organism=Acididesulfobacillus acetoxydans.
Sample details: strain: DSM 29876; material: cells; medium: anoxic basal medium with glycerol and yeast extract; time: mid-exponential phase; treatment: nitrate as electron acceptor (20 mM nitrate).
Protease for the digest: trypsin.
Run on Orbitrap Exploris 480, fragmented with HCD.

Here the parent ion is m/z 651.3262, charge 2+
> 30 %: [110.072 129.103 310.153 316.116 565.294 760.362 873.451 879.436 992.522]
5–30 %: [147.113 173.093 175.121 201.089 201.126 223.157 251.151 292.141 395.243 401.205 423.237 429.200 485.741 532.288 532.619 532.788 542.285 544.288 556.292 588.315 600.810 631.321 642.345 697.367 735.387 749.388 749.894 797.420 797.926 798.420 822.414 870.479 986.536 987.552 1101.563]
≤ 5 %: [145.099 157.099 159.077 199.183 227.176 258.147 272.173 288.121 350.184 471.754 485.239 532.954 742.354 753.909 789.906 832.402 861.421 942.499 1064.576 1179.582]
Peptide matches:
- AEDIIESGQSPR	99%
Modifications: none
Chemical formula: C53H88N16O22
Calculated monoisotopic mass: 1300.6259 Da
Mass error: +9.2 ppm
Intensity explained: 32%
Cleavages seen: 8 of 11
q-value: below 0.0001
From protein: ROK family (DEACI_0043, A0A8S0VYJ7)
Position in protein: 275-286
Species: Acididesulfobacillus acetoxydans
Interpreted peaks:
y8: 873.451
y7: 760.362
b3: 316.116
y6: 631.321
a4: 401.205
b4: 429.200
b2: 201.089
y1: 175.121
a2: 173.093
y5: 544.288
y10: 1101.563
b5: 542.285
y9: 986.536
y7-H2O: 742.354
y2: 272.173
a3: 288.121
Probably co-isolated: TAHLGSFSSPAAR (2+, m/z 651.34): b3 310.153, b4 423.237, y6 588.315, y7 735.387, y8 822.414, y9 879.436, y10 992.522